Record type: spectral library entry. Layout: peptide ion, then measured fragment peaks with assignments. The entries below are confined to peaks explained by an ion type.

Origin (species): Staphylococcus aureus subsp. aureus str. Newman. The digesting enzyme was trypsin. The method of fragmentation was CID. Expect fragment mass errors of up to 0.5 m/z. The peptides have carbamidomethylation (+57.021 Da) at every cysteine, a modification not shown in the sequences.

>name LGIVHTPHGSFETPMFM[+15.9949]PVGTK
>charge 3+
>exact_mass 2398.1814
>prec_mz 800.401
            #       Ion m/z    Relative %         label
=======================================================
            1       1253.71            10           y11
            2       1125.62            14       y10 13C
            3       1124.65            21           y10
            4       1058.79            18         y19++
            5       1048.44            14         b19++
            6       1024.56            30        y9 13C
            7       1023.56           100            y9
            8       1009.20            40         y18++
            9        950.33            18         b17++
           10        926.63            10            y8
           11        876.42            14         b16++
           12        855.69            13            b8
           13        773.36            47         y14++
           14        689.14            85         b13++
           15        680.08            81     b13-H2O++
           16        648.49            10            y6
           17        638.37            61         b12++
           18        621.52            10            b6
           19        574.02            10         b11++
           20        565.03            13     b11-H2O++
           21        563.09            10         y10++
           22        512.47            36          y9++
           23        501.46            17            y5
Estimated confidence: fairly high, 85%
Not ruled out: LGIVHTPHGSFETPM[+15.9949]FMPVGTK - very low, 15%